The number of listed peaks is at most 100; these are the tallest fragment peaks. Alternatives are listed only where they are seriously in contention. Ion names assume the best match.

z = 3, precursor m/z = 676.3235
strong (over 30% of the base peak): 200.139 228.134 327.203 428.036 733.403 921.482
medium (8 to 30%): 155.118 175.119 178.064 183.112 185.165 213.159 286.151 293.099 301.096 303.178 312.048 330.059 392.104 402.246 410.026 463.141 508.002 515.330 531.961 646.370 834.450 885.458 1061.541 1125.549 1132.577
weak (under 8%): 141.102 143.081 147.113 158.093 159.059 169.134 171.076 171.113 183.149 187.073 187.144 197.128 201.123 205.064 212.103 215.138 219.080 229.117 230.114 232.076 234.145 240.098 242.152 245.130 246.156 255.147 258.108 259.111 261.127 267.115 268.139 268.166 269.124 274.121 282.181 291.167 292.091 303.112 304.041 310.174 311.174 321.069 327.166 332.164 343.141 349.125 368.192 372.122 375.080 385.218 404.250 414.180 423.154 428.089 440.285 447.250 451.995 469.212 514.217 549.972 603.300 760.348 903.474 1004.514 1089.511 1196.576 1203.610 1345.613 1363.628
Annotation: internal-AA at 143.081, y1-NH3 at 158.093, y1 at 175.119, internal-IV-CO at 185.165, a2 at 200.139, internal-GM[+15.9949] at 205.064, internal-IV at 213.159, internal-SM at 219.080, b2 at 228.134, internal-C[+57.0215]A at 232.076, internal-ML at 245.130, internal-LC[+57.0215] at 274.121, y2-NH3 at 286.151, internal-C[+57.0215]AA at 303.112, y2 at 303.178, b3-NH3 at 310.174, internal-C[+57.0215]C[+57.0215] at 321.069, b3 at 327.203, internal-SML at 332.164, y3-NH3 at 385.218, internal-C[+57.0215]C[+57.0215]A at 392.104, y3 at 402.246, internal-M[+15.9949]STS at 423.154, b4 at 440.285, internal-C[+57.0215]C[+57.0215]AA at 463.141, y4 at 515.330, y5 at 646.370, y6 at 733.403, b6 at 760.348, y7 at 834.450, y8-H2O at 903.474, y8 at 921.482, y9-CH4SO at 1004.514, y10-CH4SO at 1061.541, y10 at 1125.549, y11-CH4SO at 1132.577, y11 at 1196.576, y12-CH4SO at 1203.610
Sequence: NIVLC[+57.0215]C[+57.0215]AAGM[+15.9949]STSMLVQR (99%)
Modifications: carbamidomethylation on C5, carbamidomethylation on C6 and oxidation on M10
Formula: C81H143N25O27S4
Theoretical neutral mass: 2025.9468 Da
Error: +0.9 ppm

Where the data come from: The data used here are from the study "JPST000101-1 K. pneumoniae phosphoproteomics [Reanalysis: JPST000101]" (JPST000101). The sample material stems from Klebsiella pneumoniae. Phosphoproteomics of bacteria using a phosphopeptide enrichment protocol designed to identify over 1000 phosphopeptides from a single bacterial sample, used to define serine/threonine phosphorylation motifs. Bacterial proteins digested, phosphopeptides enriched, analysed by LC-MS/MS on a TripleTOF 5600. Sample details: extract: phosphopeptide enrichment. Proteolytic enzyme: trypsin. Which instrument? TripleTOF 5600.